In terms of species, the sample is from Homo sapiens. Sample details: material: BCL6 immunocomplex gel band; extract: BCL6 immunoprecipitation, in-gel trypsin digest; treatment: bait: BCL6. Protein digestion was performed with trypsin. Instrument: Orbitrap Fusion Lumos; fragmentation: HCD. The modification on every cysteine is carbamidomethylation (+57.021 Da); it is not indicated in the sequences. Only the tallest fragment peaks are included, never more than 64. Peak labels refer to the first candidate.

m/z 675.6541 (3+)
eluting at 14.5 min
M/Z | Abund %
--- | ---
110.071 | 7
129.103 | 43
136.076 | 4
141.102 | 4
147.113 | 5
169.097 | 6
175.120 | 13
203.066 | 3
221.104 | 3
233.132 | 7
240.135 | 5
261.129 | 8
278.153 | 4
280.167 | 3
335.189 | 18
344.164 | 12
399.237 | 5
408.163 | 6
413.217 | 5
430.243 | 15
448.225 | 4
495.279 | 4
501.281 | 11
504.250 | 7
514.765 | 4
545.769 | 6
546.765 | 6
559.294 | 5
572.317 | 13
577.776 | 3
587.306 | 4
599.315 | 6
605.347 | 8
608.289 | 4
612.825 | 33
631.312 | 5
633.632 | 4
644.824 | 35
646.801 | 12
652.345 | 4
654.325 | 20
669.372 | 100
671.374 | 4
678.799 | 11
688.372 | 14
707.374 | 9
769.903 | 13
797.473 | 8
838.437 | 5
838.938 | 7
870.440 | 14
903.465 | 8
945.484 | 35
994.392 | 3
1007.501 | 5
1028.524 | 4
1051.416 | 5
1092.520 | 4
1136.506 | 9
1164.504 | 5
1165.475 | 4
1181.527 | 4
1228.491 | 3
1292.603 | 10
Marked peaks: 175.120 = y1+ +R, 430.243 = y4+ +PSA, 501.281 = y5+ +A, 572.317 = y6+ +A, 669.372 = y7+ +P, 335.189 = y7++, 797.473 = y8+ +K, 399.237 = y8++, 688.372 = y14++, 769.903 = y15++ +Y, 838.437 = y16++ +H, 559.294 = y16+++, 203.066 = b2+ +SD, 1228.491 = b11+, 678.799 = b12++ +K, 413.217 = y4-NH3+, 278.153 = y6-NH3++, 652.345 = y7-NH3+, 994.392 = b9-CH4SO+, 1051.416 = b10-CH4SO+, 1164.504 = b11-CH4SO+, 654.325 = precursor-CH4SO+++, 240.135 = internal PAA, 110.071 = immonium H, 136.076 = immonium Y, 838.938 = y16++ 13C
Likeliest peptide: SDM(+15.99)HYSVAEGLKPAAPSAR with a sodium ion in place of a proton (+21.982 Da); the site is not settled
Conf.: probable, 90%
Protein: B-cell lymphoma 6 protein (BCL6, P41182); Location: 271-289; Organism: Homo sapiens